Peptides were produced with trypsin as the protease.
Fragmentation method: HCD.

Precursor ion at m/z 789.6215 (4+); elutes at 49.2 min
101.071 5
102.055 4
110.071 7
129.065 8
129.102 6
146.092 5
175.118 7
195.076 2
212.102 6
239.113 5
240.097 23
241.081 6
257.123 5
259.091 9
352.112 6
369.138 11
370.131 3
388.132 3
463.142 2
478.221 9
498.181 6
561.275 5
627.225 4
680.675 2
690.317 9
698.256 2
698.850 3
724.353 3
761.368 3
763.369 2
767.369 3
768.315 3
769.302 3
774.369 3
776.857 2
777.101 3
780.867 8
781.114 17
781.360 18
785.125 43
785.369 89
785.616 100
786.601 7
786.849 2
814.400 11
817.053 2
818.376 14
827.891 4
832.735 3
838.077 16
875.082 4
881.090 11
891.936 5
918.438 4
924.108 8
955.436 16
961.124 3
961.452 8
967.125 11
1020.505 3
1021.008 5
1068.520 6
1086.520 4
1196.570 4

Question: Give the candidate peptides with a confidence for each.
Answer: QQEEEAAAQMKEKEESIQLHQEAWER
Confidence in the match: 0.99

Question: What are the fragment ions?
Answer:
y1	175.118
y4	561.275
y5	690.317
y6	818.376
y7	955.436
y7^2+	478.221
y8	1068.520
y9	1196.570
y11^2+	698.850
y12^2+	763.369
y13^2+	827.891
y14^2+	891.936
y16^2+	1020.505
y16^3+	680.675
y17^3+	724.353
y20^3+	814.400
y21^3+	838.077
y22^3+	881.090
y23^3+	924.108
y24^3+	967.125
b2	257.123
b2-H2O	239.113
b2-NH3	240.097
b3-NH3	369.138
b4-NH3	498.181
b5-NH3	627.225
b6-NH3	698.256
b7-H2O	768.315
b7-NH3	769.302
a1	101.071
prec-H2O^4+	785.125
prec-NH3^4+	785.369
int(EE-H2O)	241.081
int(EE)	259.091
int(EEE)	388.132
E immonium	102.055
H immonium	110.071
prec-NH3^4+ M+1	785.616
y16^2+ M+1	1021.008

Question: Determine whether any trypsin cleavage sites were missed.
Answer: Cleavage was missed after K11 and K13, for a total of 2.